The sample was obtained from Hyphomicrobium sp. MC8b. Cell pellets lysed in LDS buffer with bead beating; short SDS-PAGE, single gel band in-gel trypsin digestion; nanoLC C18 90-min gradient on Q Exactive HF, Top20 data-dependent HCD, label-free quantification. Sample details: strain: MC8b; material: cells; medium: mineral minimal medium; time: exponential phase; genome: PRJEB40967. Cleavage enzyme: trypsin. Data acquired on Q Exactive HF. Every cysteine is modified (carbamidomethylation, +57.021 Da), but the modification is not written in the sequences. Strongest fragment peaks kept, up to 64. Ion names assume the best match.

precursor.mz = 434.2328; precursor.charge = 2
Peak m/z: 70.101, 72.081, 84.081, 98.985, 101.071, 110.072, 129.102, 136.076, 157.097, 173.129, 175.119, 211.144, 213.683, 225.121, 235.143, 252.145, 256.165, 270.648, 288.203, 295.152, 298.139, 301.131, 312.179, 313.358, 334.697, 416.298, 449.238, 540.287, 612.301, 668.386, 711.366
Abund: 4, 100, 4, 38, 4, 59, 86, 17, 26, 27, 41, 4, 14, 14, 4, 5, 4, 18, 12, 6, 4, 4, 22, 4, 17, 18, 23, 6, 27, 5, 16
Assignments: y1 +R at 175.119, y2 +H at 312.179, y3 +H at 449.238, y4 +Y at 612.301, y5 +V at 711.366, b2 +GV at 157.097, b3 +V at 256.165, y2-NH3 at 295.152, y4-NH3²⁺ at 298.139, a2 at 129.102, internal YH at 301.131, V immonium at 72.081, H immonium at 110.072, Y immonium at 136.076
Candidate: GVVYHHR
Conf.: near certain
Mods: none | Chemical formula: C39H58N14O9 | Error: -0.1 ppm | Matched intensity: 69% | Backbone bonds with an ion: 5 of 6 | Precursor neutral mass: 866.451 Da | Order taken from the database: G1-V2